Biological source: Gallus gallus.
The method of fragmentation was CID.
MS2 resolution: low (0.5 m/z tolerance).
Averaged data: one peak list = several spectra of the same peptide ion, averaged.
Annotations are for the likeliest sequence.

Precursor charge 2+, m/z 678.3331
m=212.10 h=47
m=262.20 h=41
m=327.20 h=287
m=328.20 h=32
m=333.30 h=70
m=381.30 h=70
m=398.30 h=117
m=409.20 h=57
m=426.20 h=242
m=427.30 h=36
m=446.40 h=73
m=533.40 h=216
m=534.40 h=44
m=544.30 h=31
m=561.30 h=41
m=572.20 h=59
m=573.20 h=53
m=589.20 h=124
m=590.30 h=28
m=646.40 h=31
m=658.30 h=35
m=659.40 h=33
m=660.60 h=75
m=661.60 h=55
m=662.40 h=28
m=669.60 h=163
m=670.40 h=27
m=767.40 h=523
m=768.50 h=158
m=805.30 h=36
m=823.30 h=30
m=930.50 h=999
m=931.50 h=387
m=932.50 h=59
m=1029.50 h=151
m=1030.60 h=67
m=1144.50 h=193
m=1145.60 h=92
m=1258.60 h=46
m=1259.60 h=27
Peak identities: 930.50 [y8], 767.40 [y7], 931.50 [y8+i], 327.20 [b3], 426.20 [b4], 533.40 [y5], 1144.50 [y10], 669.60 [prec-H2O^2], 768.50 [y7+i], 1029.50 [y9], 589.20 [b5], 398.30 [a4], 1145.60 [y10+i], 446.40 [y4], 333.30 [y3], 1030.60 [y9+i], 572.20 [b5-NH3], 409.20 [b4-NH3], 212.10 [b2], 1258.60 [y11], 534.40 [y5+i], 561.30 [a5], 262.20 [y2], 805.30 [b7-H2O], 427.30 [b4+i], 658.30 [b6-H2O], 823.30 [b7], 590.30 [b5+i], 1259.60 [y11+i]
Candidate sequences:
- PNDVYSFSLASR: 99%
Elemental formula: C60H90N16O20; Matched intensity: 90%; Bond coverage: 9 of 11; Order not shown by the fragments: S6-F7, S11-R12